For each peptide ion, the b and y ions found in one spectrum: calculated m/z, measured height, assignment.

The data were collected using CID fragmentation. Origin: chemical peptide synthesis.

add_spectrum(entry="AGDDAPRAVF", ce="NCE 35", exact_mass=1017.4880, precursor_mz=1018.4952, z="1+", peakList={492.293: (3, "y4"), 589.346: (11, "y5"), 660.383: (100, "y6"), 683.311: (5, "b7"), 754.348: (3, "b8"), 775.410: (49, "y7"), 853.416: (9, "b9"), 890.437: (4, "y8")})

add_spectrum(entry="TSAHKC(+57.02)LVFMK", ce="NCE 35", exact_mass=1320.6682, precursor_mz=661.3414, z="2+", peakList={260.124: (10, "b3"), 278.153: (31, "y2"), 397.183: (38, "b4"), 399.206: (5, "y6++"), 425.222: (77, "y3"), 449.234: (5, "b8++"), 463.254: (5, "y7++"), 522.768: (28, "b9++"), 524.290: (26, "y4"), 525.278: (51, "b5"), 531.783: (79, "y8++"), 567.302: (100, "y9++"), 588.289: (72, "b10++"), 610.818: (36, "y10++"), 637.374: (21, "y5"), 685.309: (8, "b6"), 797.405: (87, "y6"), 798.393: (74, "b7"), 897.461: (82, "b8"), 925.500: (79, "y7"), 1044.530: (54, "b9"), 1062.559: (18, "y8"), 1133.596: (8, "y9"), 1175.570: (38, "b10")})

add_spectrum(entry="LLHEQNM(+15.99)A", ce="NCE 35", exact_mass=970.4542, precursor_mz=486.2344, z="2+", peakList={227.175: (3, "b2"), 237.090: (9, "y2"), 351.133: (12, "y3"), 364.234: (11, "b3"), 368.193: (3, "b6++"), 373.150: (4, "y6++"), 429.692: (1, "y7++"), 441.711: (100, "b7++"), 479.192: (2, "y4"), 493.277: (3, "b4"), 608.234: (4, "y5"), 621.336: (15, "b5"), 735.378: (16, "b6"), 745.293: (6, "y6"), 882.414: (1, "b7")})

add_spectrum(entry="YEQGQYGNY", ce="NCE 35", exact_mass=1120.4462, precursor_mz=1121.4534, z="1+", peakList={421.172: (10, "b3"), 478.193: (7, "b4"), 516.209: (9, "y4"), 606.252: (58, "b5"), 644.267: (14, "y5"), 701.289: (28, "y6"), 769.315: (91, "b6"), 826.337: (29, "b7"), 829.348: (87, "y7"), 940.380: (100, "b8"), 958.390: (15, "y8")})

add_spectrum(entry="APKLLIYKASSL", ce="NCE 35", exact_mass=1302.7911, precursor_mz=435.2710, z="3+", peakList={132.102: (2, "y1"), 219.134: (2, "y2"), 262.184: (3, "b5++"), 306.166: (3, "y3"), 318.726: (30, "b6++"), 334.684: (26, "y6++"), 377.203: (2, "y4"), 391.226: (12, "y7++"), 400.257: (8, "b7++"), 410.276: (1, "b4"), 464.305: (3, "b8++"), 499.823: (2, "b9++"), 505.298: (12, "y5"), 523.360: (32, "b5"), 543.340: (12, "b10++"), 568.358: (7, "y10++"), 586.856: (100, "b11++"), 616.884: (6, "y11++"), 636.444: (16, "b6"), 668.361: (52, "y6"), 781.445: (3, "y7"), 799.508: (2, "b7")})

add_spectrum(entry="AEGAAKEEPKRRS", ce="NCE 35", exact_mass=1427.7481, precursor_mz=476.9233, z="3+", peakList={201.087: (8, "b2"), 258.108: (4, "b3"), 322.204: (21, "y5++"), 329.146: (2, "b4"), 386.725: (18, "y6++"), 400.183: (2, "b5"), 418.252: (3, "y3"), 442.211: (22, "b9++"), 451.246: (9, "y7++"), 515.294: (8, "y8++"), 550.812: (35, "y9++"), 584.309: (2, "b11++"), 586.331: (14, "y10++"), 614.841: (100, "y11++"), 643.400: (2, "y5"), 657.320: (6, "b7"), 662.360: (7, "b12++"), 679.363: (6, "y12++"), 786.363: (6, "b8")})

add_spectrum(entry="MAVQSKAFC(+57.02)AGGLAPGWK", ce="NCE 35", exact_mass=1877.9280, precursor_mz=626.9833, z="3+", peakList={203.085: (9, "b2"), 302.153: (16, "b3"), 323.173: (1, "b6++"), 336.197: (2, "y6++"), 358.692: (2, "b7++"), 364.708: (1, "y7++"), 390.214: (1, "y3"), 393.219: (3, "y8++"), 428.737: (6, "y9++"), 430.212: (15, "b4"), 432.226: (5, "b8++"), 487.266: (53, "y4"), 508.753: (29, "y10++"), 512.241: (25, "b9++"), 517.244: (6, "b5"), 547.760: (34, "b10++"), 558.303: (55, "y5"), 576.270: (31, "b11++"), 582.287: (15, "y11++"), 604.781: (35, "b12++"), 617.805: (30, "y12++"), 645.339: (4, "b6"), 661.323: (44, "b13++"), 671.388: (17, "y6"), 681.853: (9, "y13++"), 696.842: (53, "b14++"), 716.376: (10, "b7"), 725.369: (58, "y14++"), 728.409: (42, "y7"), 745.368: (4, "b15++"), 773.879: (3, "b16++"), 785.430: (75, "y8"), 789.398: (89, "y15++"), 838.932: (100, "y16++"), 856.468: (37, "y9"), 863.444: (18, "b8"), 866.919: (8, "b17++"), 874.451: (38, "y17++"), 1016.498: (5, "y10"), 1023.475: (7, "b9"), 1094.512: (3, "b10"), 1151.534: (1, "b11"), 1208.555: (2, "b12")})

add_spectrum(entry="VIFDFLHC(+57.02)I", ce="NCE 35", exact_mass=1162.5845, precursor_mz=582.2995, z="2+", peakList={213.160: (20, "b2"), 292.133: (2, "y2"), 360.228: (6, "b3"), 429.191: (24, "y3"), 436.737: (8, "b7++"), 475.255: (9, "b4"), 476.223: (23, "y7++"), 532.765: (3, "y8++"), 542.276: (15, "y4"), 622.324: (10, "b5"), 689.344: (9, "y5"), 735.408: (9, "b6"), 804.371: (13, "y6"), 872.466: (6, "b7"), 951.439: (100, "y7"), 1032.497: (2, "b8"), 1064.523: (2, "y8")})

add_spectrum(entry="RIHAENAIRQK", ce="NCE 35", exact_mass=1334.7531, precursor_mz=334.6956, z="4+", peakList={135.600: (1, "b2++"), 147.113: (8, "y1"), 182.124: (5, "y4+++"), 204.129: (39, "b3++"), 239.648: (13, "b4++"), 241.130: (1, "b6+++"), 243.817: (2, "y6+++"), 270.192: (27, "b2"), 272.682: (11, "y4++"), 275.171: (4, "y2"), 286.831: (5, "y7+++"), 304.169: (27, "b5++"), 308.200: (9, "y5++"), 310.510: (19, "y8+++"), 354.537: (14, "b9+++"), 356.197: (14, "y9+++"), 361.191: (47, "b6++"), 365.222: (26, "y6++"), 393.891: (1, "y10+++"), 396.709: (52, "b7++"), 397.223: (55, "b10+++"), 407.251: (36, "b3"), 429.743: (25, "y7++"), 431.272: (15, "y3"), 453.251: (2, "b8++"), 465.262: (100, "y8++"), 478.288: (2, "b4"), 531.302: (4, "b9++"), 533.791: (5, "y9++"), 544.357: (6, "y4"), 607.331: (2, "b5"), 615.394: (4, "y5"), 729.437: (2, "y6")})